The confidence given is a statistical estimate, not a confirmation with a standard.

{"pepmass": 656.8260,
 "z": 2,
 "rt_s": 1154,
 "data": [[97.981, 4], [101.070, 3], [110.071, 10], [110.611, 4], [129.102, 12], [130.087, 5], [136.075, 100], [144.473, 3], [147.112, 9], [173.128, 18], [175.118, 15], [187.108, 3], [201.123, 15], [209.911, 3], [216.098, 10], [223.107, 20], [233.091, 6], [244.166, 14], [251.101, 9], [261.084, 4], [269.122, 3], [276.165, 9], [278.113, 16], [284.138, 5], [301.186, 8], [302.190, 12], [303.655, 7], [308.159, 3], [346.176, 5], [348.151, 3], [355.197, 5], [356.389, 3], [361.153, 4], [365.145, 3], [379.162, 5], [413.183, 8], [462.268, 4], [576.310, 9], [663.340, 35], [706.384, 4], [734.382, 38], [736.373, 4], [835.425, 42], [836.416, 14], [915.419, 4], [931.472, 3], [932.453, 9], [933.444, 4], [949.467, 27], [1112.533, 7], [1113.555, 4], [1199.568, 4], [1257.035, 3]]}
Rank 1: LSYNTASNK(cm)TR 75%
Assigned peaks: 136.075 immonium Y | 835.425 y7 | 734.382 y6 | 663.340 y5 | 949.467 y8 | 223.107 int SY-CO | 173.128 a2 | 278.113 int YN | 175.118 y1 | 201.123 b2 | 216.098 int NT | 251.101 int SY | 276.165 y2 | 932.453 y8-NH3 | 576.310 y4 | 1112.533 y9 | 233.091 int SY-H2O | 346.176 b3-H2O | 379.162 int YNT | 1199.568 y10 | 462.268 y3 | 361.153 int YNT-H2O | 365.145 int SYN

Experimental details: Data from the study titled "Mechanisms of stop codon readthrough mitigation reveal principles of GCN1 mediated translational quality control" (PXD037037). Species listed for the study: Caenorhabditis elegans and Homo sapiens. Protease for the digest: trypsin. Spectra from Q Exactive HF, fragmentation method HCD.